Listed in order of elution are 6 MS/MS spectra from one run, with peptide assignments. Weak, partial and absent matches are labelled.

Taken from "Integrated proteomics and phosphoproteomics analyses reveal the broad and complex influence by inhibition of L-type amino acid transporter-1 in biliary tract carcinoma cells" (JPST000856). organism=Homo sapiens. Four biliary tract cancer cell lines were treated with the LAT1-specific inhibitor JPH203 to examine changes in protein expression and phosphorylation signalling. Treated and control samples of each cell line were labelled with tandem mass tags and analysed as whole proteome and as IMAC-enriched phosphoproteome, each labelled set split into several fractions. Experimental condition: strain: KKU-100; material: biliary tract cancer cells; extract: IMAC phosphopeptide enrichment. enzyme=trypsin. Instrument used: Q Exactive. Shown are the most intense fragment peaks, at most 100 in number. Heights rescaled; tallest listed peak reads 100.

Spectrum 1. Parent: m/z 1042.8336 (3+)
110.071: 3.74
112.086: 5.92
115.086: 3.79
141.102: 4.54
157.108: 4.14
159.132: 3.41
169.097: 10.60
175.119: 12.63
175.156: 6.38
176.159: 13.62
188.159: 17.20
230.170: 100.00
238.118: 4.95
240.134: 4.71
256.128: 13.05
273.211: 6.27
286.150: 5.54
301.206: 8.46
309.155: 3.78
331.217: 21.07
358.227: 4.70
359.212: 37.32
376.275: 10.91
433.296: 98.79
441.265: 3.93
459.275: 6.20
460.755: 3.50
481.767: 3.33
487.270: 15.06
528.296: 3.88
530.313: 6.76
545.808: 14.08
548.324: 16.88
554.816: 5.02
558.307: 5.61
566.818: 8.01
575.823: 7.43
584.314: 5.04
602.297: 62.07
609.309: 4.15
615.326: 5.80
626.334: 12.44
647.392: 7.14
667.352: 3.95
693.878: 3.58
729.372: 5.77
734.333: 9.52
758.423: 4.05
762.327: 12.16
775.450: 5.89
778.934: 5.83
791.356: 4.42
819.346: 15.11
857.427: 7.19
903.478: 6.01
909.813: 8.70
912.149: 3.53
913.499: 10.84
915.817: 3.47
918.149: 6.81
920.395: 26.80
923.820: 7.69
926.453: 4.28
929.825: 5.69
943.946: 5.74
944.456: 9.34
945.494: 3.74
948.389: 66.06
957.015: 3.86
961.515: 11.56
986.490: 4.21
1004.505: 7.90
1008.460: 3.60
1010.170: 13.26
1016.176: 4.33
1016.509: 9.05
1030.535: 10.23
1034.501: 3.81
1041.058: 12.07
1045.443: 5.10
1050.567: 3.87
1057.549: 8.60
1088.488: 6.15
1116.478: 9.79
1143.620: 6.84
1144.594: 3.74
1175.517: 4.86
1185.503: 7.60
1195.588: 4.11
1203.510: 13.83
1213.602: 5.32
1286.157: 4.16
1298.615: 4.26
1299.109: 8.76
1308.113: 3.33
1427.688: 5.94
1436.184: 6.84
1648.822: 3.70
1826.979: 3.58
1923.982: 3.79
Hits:
1. [+229.1629]-EQDC[+57.0215]GEPASPAASISRLS[+79.9663]GEQVDGK[+229.1629]	90%
2. [+229.1629]-EQDC[+57.0215]GEPASPAASIS[+79.9663]RLSGEQVDGK[+229.1629]	5%
Too few site-determining ions to place the modification firmly.
Cleavages seen: 15 of 24
Peak identities (first sequence):
230.170 cleaved tag
433.296 y2
948.389 b6
602.297 b3
359.212 b1
920.395 a6
331.217 a1
548.324 y3
819.346 b5
487.270 b2
1203.510 b9
1010.170 precursor-H3PO4³⁺
256.128 int PAS
762.327 b4
1041.058 y19-H3PO4²⁺
961.515 y7
376.275 y1
913.499 y16-H3PO4²⁺
169.097 int PA
1030.535 y8-H3PO4
1116.478 b8
734.333 a4
1299.109 b23-H3PO4²⁺+i
1185.503 b9-H2O
647.392 y4
1143.620 y9-H3PO4
530.313 y3-H2O
459.275 a2
1088.488 a8
112.086 imm R-NH3
775.450 y5
1045.443 b7
238.118 int PAS-H2O
1175.517 a9
240.134 int PAA
141.102 int PA-CO
791.356 a5
1298.615 b23-H3PO4²⁺
758.423 y5-NH3
957.015 y17-H3PO4²⁺
1034.501 b18-H3PO4²⁺
1923.982 y16
693.878 y11-H3PO4²⁺

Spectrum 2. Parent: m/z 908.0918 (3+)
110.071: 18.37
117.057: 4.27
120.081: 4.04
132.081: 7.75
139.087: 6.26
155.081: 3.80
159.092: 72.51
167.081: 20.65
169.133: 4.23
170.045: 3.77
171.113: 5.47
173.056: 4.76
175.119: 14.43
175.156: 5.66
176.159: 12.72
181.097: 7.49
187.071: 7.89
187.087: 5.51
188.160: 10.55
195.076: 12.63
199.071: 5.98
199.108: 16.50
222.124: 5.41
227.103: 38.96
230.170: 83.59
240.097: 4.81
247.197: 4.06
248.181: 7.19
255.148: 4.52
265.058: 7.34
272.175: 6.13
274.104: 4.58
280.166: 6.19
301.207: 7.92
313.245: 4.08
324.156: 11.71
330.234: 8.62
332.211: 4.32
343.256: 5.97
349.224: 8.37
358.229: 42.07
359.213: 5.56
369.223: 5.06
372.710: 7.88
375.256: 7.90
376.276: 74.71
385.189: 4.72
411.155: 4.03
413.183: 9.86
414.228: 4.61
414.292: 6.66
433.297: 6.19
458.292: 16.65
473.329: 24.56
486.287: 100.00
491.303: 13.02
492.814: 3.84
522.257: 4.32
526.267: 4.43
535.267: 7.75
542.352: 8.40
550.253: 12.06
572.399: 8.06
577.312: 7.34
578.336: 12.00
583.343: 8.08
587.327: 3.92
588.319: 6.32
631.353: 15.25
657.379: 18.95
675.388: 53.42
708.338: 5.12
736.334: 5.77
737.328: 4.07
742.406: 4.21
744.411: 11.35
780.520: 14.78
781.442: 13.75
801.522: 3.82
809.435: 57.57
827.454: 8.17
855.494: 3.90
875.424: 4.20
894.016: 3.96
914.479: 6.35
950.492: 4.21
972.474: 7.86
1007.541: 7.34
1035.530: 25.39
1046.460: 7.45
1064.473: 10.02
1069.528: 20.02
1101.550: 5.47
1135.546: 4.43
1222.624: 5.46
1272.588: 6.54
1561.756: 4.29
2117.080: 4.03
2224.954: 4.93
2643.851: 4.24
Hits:
1. [+229.1629]-QQPPEPEWIGDGESTS[+79.9663]PSDK[+229.1629]	98%
Cleavages seen: 9 of 19
Peak identities:
486.287 b2
230.170 cleaved tag
376.276 y1
159.092 imm W
809.435 b5
675.388 y4
358.229 b1
227.103 int PE
1035.530 b7
657.379 y4-H2O
458.292 a2
199.108 int PE-CO
781.442 a5
491.303 y2
550.253 int PPEPE
578.336 y3
324.156 int PPE
744.411 y5-H3PO4
413.183 y5-NH3²⁺
330.234 a1
583.343 b3
187.071 int GE
372.710 y5-H3PO4²⁺
265.058 int S[+79.9663]P
1007.541 a7
736.334 int PPEPEW
171.113 int IG
173.056 int GD
274.104 int GES
526.267 int PEWI

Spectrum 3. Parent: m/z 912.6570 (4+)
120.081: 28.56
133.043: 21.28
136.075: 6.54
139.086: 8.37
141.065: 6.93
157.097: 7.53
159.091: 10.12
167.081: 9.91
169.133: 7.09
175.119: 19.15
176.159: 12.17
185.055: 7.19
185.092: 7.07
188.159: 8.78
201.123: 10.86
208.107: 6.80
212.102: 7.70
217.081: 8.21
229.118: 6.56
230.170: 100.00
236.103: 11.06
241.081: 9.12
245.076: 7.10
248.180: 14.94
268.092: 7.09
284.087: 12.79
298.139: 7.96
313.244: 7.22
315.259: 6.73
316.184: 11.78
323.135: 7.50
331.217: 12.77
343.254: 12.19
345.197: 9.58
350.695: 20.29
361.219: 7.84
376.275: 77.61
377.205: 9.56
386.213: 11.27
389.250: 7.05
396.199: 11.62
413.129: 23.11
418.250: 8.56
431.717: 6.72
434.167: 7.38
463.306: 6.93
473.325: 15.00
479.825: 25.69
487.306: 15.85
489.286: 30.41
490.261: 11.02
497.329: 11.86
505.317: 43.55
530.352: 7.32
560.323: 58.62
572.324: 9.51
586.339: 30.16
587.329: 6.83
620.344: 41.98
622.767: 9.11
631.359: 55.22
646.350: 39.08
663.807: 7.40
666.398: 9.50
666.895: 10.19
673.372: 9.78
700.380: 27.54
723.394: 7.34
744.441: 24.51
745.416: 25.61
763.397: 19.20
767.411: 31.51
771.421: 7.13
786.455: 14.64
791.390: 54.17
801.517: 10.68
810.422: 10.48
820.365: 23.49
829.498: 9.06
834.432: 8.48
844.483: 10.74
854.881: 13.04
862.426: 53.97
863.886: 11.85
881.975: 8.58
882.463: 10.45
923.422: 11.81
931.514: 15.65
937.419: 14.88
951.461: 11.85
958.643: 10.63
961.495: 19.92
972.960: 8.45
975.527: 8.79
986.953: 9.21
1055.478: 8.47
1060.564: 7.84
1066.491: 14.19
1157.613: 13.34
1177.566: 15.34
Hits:
1. [+229.1629]-IQDHC[+57.0215]GDRDTPDSFVPSS[+79.9663]S[+79.9663]PESVVGVEVSR	55%
2. [+229.1629]-IQDHC[+57.0215]GDRDTPDSFVPS[+79.9663]SS[+79.9663]PESVVGVEVSR	35%
3. [+229.1629]-IQDHC[+57.0215]GDRDTPDSFVPS[+79.9663]S[+79.9663]SPESVVGVEVSR	10%
Too few site-determining ions to place the modification firmly.
Peak identities (first sequence):
230.170 cleaved tag
646.350 y6
586.339 b3
120.081 imm F
745.416 y7
820.365 b12²⁺
133.043 imm C(cam)
175.119 y1
931.514 y9
937.419 b14²⁺
1157.613 y11
854.881 b13-H2O²⁺
343.254 b1
863.886 b13²⁺
923.422 b6-NH3
490.261 y4
844.483 y8
986.953 b15²⁺
1055.478 b7
361.219 y3
1060.564 y10
663.807 b9²⁺
723.394 b4
315.259 a1

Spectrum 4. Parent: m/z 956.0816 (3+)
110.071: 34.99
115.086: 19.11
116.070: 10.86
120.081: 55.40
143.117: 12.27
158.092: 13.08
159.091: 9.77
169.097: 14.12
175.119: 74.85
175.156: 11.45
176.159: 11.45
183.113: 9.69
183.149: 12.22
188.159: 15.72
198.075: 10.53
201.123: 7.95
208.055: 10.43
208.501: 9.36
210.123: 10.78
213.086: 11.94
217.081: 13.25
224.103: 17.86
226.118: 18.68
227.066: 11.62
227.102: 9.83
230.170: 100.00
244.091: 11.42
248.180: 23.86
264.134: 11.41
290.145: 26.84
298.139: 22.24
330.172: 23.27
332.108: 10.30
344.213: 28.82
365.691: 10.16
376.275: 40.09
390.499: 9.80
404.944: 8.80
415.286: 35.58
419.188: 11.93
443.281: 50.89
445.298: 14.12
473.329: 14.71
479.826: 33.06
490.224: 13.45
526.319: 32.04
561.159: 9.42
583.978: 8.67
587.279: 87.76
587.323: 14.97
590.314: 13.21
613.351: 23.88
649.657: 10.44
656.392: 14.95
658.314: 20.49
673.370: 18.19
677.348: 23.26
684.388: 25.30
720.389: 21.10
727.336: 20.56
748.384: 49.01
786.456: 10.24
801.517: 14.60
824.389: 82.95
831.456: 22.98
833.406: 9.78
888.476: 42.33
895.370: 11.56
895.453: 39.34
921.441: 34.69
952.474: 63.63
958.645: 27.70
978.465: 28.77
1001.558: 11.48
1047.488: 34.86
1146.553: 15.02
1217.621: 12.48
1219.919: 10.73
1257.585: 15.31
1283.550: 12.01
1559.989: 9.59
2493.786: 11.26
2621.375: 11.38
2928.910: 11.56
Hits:
1. [+229.1629]-NVM[+15.9949]SAFGLTDDQVS[+79.9663]GPPS[+79.9663]APAEDR	85%
2. [+229.1629]-NVM[+15.9949]SAFGLT[+79.9663]DDQVSGPPS[+79.9663]APAEDR	15%
Too few site-determining ions to place the modification firmly.
Cleavages seen: 13 of 23
Peak identities (first sequence):
230.170 cleaved tag
587.279 y5
824.389 y8-H3PO4
175.119 y1
952.474 b7
120.081 imm F
443.281 b2
748.384 b5
888.476 b7-CH4SO
895.453 b6
415.286 a2
921.441 y9-H3PO4
526.319 b3-CH4SO
344.213 b1
978.465 y10-H3PO4
290.145 y2
684.388 b5-CH4SO
613.351 b4-CH4SO
677.348 b4
831.456 b6-CH4SO
298.139 int PAE
720.389 a5
727.336 y7-H3PO4
658.314 y6
169.097 int AP
490.224 y4
217.081 int TD
590.314 b3
158.092 y1-NH3
419.188 y3
1001.558 b8-CH4SO
244.091 int DQ
332.108 int TDD

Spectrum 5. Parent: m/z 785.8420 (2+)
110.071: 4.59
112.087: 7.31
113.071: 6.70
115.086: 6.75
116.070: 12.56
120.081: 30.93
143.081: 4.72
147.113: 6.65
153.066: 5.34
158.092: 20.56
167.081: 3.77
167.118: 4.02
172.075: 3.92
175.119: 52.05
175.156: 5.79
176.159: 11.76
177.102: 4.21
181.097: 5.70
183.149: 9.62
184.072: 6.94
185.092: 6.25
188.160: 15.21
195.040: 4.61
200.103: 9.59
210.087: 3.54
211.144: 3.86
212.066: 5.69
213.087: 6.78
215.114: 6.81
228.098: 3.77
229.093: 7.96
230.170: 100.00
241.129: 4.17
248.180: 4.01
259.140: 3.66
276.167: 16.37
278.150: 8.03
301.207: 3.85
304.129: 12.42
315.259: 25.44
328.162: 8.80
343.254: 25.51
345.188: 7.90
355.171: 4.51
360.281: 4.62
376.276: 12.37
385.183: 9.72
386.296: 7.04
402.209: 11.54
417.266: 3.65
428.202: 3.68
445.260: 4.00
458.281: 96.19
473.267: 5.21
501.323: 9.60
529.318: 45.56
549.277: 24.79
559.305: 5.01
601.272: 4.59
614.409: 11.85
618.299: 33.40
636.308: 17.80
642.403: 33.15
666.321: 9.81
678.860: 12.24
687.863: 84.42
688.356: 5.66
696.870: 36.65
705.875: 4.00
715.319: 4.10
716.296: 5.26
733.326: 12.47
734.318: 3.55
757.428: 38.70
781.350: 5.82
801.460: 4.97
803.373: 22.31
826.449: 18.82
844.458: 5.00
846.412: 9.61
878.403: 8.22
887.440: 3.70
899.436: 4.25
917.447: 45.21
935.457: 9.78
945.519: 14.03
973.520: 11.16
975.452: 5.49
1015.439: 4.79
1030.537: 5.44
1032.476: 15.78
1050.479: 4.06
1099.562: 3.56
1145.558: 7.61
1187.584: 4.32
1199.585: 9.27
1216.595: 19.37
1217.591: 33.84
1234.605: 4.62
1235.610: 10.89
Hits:
1. [+229.1629]-LDALDS[+79.9663]FGS[+79.9663]TR	98%
Cleavages seen: 7 of 10
Peak identities:
230.170 cleaved tag
458.281 b2
175.119 y1
529.318 b3
757.428 b5
642.403 b4
120.081 imm F
343.254 b1
315.259 a1
549.277 y5-H3PO4
158.092 y1-NH3
826.449 b6-H3PO4
276.167 y2
614.409 a4
402.209 y4-H3PO4
973.520 b7-H3PO4
501.323 a3
345.188 y3-H3PO4
112.087 imm R-NH3
1030.537 b8-H3PO4
259.140 y2-NH3

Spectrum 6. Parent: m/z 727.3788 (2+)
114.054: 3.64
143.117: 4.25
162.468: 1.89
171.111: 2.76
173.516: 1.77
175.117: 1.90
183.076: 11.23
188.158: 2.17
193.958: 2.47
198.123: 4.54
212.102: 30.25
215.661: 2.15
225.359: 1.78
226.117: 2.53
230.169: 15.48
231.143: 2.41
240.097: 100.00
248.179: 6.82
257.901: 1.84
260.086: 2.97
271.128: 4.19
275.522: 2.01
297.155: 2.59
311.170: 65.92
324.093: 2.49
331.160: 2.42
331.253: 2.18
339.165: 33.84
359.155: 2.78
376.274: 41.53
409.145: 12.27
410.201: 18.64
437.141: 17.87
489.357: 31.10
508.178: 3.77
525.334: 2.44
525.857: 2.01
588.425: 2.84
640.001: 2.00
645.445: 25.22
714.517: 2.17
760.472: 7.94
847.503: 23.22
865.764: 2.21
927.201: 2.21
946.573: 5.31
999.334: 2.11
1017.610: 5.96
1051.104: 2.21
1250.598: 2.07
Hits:
1. [+42.0106]-AS[+79.9663]GVAVSDGVIK[+229.1629]	99%
Cleavages seen: 9 of 11
Peak identities:
240.097 b3-H3PO4
376.274 y1
339.165 b4-H3PO4
489.357 y2
645.445 y4
847.503 y6
410.201 b5-H3PO4
437.141 b4
230.169 cleaved tag
409.145 a4
183.076 b2-H3PO4
760.472 y5
1017.610 y8
946.573 y7
143.117 int VA-CO
508.178 b5
114.054 b1
260.086 int SDG
588.425 y3
359.155 int VSDG
171.111 int VA
324.093 int S[+79.9663]GV